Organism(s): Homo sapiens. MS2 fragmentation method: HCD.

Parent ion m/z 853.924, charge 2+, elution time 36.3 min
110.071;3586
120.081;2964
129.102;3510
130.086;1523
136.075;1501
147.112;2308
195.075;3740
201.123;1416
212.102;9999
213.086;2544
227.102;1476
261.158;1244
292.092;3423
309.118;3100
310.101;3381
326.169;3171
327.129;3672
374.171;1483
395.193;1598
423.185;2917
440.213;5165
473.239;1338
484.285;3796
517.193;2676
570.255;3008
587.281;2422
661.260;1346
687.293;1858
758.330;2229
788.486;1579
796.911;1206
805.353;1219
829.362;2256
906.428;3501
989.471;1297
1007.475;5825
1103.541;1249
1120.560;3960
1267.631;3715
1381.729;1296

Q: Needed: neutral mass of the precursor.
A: By the relation M = (m/z − 1.00728) × 2, M is 1705.833 Da.

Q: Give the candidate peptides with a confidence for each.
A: NPDLFITGSYDHTVK (near certain)

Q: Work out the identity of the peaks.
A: y1 = 147.112, y4 = 484.285, y8 = 906.428, y9 = 1007.475, y10 = 1120.560, y11 = 1267.631, b2 = 212.102, b3 = 327.129, b4 = 440.213, b5 = 587.281, y1-H2O = 129.102, y1-NH3 = 130.086, y9-H2O = 989.471, y10-NH3 = 1103.541, b2-NH3 = 195.075, b3-H2O = 309.118, b3-NH3 = 310.101, b4-NH3 = 423.185, b5-NH3 = 570.255, internal-TV = 201.123, internal-PD = 213.086, internal-LF = 261.158, internal-PDL = 326.169, internal-PDLF = 473.239, imm H = 110.071, imm F = 120.081, imm Y = 136.075

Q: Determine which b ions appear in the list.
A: b2, b3, b4 and b5.

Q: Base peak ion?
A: Peak m/z 212.102 -> b2: the first 2 residues (NP), charge 1+.

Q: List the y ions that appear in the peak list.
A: y1, y4, y8, y9, y10 and y11.